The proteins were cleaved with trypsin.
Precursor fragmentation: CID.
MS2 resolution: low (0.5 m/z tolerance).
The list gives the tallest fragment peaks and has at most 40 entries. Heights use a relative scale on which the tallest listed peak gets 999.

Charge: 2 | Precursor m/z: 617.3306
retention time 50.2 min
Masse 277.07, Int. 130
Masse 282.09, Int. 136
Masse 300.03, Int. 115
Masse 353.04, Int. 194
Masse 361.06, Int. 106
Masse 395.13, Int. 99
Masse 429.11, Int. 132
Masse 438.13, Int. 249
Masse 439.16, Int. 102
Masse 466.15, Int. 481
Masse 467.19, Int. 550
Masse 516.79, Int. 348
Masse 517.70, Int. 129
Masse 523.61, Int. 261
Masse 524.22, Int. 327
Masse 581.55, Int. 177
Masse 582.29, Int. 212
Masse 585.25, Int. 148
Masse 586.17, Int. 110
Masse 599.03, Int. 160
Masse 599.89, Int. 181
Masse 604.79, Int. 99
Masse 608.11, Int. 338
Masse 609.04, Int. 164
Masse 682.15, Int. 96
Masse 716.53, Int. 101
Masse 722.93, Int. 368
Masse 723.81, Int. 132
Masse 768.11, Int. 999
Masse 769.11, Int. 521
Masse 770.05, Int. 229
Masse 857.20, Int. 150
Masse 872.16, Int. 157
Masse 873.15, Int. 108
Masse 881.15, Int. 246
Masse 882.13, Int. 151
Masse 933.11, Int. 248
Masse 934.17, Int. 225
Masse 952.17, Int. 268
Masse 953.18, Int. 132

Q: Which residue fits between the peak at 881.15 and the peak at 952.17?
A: Gap 71.02: alanine (A), residue mass 71.04.

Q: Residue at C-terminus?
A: The residue is lysine (K).

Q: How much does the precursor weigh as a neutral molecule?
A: In daltons, 1232.647, from (m/z − 1.00728) × 2.

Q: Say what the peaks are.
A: 282.09 is b3; 353.04 is b4; 395.13 is y3; 466.15 is b5; 524.22 is y4; 608.11 is precursor-H2O(2+); 768.11 is y6; 769.11 is y6 13C; 881.15 is y7; 882.13 is y7 13C; 952.17 is y8; 953.18 is y8 13C

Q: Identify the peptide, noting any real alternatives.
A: APIALPM[Oxidation]ETFK
Certainty: 98%